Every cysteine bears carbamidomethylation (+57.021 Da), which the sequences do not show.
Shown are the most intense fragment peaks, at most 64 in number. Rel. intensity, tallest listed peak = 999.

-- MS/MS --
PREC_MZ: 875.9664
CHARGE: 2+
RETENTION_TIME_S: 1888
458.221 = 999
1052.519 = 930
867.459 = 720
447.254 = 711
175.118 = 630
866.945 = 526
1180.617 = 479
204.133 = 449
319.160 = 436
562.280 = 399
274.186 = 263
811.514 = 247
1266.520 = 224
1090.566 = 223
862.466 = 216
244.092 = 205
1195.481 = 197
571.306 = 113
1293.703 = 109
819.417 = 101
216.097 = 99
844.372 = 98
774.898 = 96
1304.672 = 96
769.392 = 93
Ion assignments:
* 204.13 = y2
* 319.16 = y3
* 447.25 = y4
* 562.28 = y5
* 1052.52 = y9
* 1180.62 = y10
* 1293.70 = y11
* 819.42 = y14²⁺
* 458.22 = b4
* 571.31 = b5
* 862.47 = b7
* 1090.57 = b9
* 1304.67 = b11
* 216.10 = int(TN)
* 244.09 = int(NE)
Peptide matches:
- LTNELKYDLVDKDGK	0.99
Molecular formula: C77H127N19O27
Calculated monoisotopic mass: 1749.9149 Da
Mass error: +1.9 ppm
Explained intensity: 64%
Cleavages seen: 10 of 14
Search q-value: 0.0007
Measured neutral mass: 1749.918 Da

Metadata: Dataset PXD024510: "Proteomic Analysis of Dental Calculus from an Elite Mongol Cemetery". Protease used: trypsin. The mass spectrometer used for acquisition was Q Exactive.